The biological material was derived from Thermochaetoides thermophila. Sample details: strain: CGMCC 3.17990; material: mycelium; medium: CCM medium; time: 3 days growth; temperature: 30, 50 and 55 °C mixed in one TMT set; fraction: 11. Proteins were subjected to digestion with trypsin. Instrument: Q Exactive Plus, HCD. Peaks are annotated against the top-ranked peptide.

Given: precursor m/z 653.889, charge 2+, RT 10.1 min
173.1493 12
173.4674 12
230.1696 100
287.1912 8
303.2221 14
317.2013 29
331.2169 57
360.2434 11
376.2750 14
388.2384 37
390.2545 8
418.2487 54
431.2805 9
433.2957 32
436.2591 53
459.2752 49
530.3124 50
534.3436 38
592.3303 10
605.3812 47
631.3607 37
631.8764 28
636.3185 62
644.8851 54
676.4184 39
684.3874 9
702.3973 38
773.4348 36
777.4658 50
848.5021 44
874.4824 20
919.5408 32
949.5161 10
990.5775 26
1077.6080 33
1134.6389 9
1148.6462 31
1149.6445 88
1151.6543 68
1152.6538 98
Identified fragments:
376.2750: y(1)
433.2957: y(2)
534.3436: y(3)
605.3812: y(4)
676.4184: y(5)
777.4658: y(6)
848.5021: y(7)
919.5408: y(8)
990.5775: y(9)
317.2013: b(1)
388.2384: b(2)
459.2752: b(3)
530.3124: b(4)
631.3607: b(5)
702.3973: b(6)
773.4348: b(7)
874.4824: b(8)
684.3874: b(6)-H2O
360.2434: a(2)
431.2805: a(3)
644.8851: p-H2O^2+
230.1696: whole tag
Suggested sequence: [TMT6plex]-SAAATAATGK[TMT6plex]
Confidence: almost certain, 99%
Other contenders: -
Modifications: a TMT 6/10/11-plex tag on the N-terminus and a TMT 6/10/11-plex tag on K10
Elemental formula: C50[13C]8H101N13[15N]2O18
Theoretical neutral mass: 1305.7658 Da
Cleavages seen: 9 of 9
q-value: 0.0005
Protein's organism: Chaetomium thermophilum
Order taken from the database: none